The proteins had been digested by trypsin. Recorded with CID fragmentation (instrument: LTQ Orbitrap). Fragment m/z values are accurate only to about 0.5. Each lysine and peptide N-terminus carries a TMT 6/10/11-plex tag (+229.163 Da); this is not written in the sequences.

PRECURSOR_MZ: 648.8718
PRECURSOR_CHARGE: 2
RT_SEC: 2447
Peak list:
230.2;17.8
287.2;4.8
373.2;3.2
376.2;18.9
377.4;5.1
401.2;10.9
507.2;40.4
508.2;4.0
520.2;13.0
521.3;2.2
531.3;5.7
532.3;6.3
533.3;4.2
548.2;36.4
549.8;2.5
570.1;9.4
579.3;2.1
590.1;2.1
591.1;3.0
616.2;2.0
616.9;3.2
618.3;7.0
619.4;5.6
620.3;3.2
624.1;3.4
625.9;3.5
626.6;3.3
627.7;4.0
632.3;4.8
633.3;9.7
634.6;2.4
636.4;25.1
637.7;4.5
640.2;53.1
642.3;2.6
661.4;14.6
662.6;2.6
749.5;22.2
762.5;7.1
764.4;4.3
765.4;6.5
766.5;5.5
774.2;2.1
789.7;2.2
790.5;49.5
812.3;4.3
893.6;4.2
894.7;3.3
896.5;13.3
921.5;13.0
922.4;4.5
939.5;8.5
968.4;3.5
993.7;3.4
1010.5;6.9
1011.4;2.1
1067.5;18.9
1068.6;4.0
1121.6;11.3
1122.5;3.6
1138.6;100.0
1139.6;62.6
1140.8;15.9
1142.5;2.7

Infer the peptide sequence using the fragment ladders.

The 2+ precursor at m/z 648.8718 corresponds to a neutral mass of 1295.729 Da.

Take water plus a proton (19.018) as the start and read the y series from the C-terminus:
y1 376.2: +357.2 = K(+229.16)
y2 507.2: +131.0 = M
y3 636.4: +129.2 = E
y4 749.5: +113.1 = L/I
y5 896.5: +147.0 = F
y6 1010.5: +114.0 = N
From: last y ion; to: whole peptide (MH+); difference: 286.2 = G with the terminal +229.16

From the N-terminus, the b series, with one proton (1.007) as its origin:
b1 287.2: +286.2 = G with the terminal +229.16
b2 401.2: +114.0 = N
b3 548.2: +147.0 = F
b4 661.4: +113.2 = L/I
b5 790.5: +129.1 = E
b6 921.5: +131.0 = M
Between the last b ion and the whole peptide (MH+ - H2O): 357.2 = K(+229.16)

The spectrum matches GNFLEMK, whose calculated mass is 1295.731 Da. The masses do not tell L from I, so that choice is not read from the ladders.

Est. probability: 99%
Peaks accounted for: 376.2 (y1), 507.2 (y2), 636.4 (y3), 749.5 (y4), 896.5 (y5), 1010.5 (y6), 287.2 (b1), 401.2 (b2), 548.2 (b3), 661.4 (b4), 790.5 (b5), 921.5 (b6), 618.3 (y3-H2O), 531.3 (b3-NH3), 373.2 (a2), 520.2 (a3), 633.3 (a4), 640.2 (precursor-H2O^2), 377.4 (y1 M+1), 508.2 (y2 M+1), 662.6 (b4 M+1), 922.4 (b6 M+1), 1011.4 (y6 M+1)